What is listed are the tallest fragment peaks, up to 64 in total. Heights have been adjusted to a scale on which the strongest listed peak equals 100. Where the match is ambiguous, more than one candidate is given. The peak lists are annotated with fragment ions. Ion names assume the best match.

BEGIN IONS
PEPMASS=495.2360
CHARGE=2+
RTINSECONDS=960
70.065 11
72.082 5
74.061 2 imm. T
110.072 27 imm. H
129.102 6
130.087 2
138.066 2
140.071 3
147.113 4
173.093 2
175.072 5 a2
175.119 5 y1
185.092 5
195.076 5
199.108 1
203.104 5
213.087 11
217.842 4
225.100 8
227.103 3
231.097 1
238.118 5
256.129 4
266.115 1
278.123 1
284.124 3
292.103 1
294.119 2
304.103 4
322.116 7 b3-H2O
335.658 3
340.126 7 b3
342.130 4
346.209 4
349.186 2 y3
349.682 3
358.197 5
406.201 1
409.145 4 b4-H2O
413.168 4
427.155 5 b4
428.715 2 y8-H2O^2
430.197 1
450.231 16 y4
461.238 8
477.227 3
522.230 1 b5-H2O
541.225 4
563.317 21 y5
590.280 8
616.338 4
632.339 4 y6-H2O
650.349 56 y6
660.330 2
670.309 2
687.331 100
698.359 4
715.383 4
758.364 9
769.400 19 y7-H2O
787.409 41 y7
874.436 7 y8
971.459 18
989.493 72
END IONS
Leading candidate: DSHSITSSR, 99%
Molecular formula: C38H64N14O17
Calculated mass: 988.4574 Da
Precursor error: +0.1 ppm
Intensity explained: 39%
Bond coverage: 7 of 8
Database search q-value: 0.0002
Protein match: Ubiquitin carboxyl-terminal hydrolase 47 (USP47, Q96K76)
Residues: 986-994
Residues whose order the peaks leave open: none

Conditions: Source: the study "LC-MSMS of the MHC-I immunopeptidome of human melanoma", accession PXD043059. In terms of species, the sample is from Homo sapiens. Sample conditions: extract: MHC class I immunoprecipitated peptides. These are peptides measured without any protease digest. Measurements were performed with orbitrap as the instrument.